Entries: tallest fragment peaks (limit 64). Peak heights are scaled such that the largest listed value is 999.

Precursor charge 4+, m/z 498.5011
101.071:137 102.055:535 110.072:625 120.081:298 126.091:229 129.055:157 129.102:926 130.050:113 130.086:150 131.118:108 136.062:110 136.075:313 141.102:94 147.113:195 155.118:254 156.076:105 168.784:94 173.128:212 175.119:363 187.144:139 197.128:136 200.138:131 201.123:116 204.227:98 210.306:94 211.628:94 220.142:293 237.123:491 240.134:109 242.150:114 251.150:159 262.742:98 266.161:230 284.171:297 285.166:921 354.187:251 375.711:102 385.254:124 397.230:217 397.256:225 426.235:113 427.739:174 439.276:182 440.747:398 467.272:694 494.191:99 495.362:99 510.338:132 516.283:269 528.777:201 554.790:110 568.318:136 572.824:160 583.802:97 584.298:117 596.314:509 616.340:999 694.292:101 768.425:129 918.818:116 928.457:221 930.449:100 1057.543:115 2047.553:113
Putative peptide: RQS[Phospho]LELQKC[Carbamidomethyl]EEILHK (0.99)
PTMs: phosphorylation on S3 and carbamidomethylation on C9 | Calculated mass: 1989.9707 Da | Error: +2.3 ppm | Bond coverage: 9 of 14 | Taxon: Homo sapiens | Order not fixed by the main ion series: R1-Q2, S3-E5, L6-Q7
Peak assignments: 129.102: y1-H2O; 285.166: b2; 467.272: b4-H3PO4; 110.072: imm. H; 102.055: imm. E; 596.314: b5-H3PO4; 284.171: y2; 354.187: b3-H3PO4; 266.161: y2-H2O; 397.256: y3; 928.457: y7; 528.777: y8++; 147.113: y1; 130.086: y1-NH3; 101.071: imm. Q; 510.338: y4; 768.425: y6; 584.298: y9-NH3++; 375.711: y6-H2O++; 694.292: b5; 583.802: y9-H2O++

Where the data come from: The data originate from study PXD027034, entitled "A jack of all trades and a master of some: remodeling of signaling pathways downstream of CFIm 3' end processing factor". Sample source (organism): Homo sapiens. Sample conditions: material: cultured cells (cell line). The spectra were recorded on Q Exactive HF.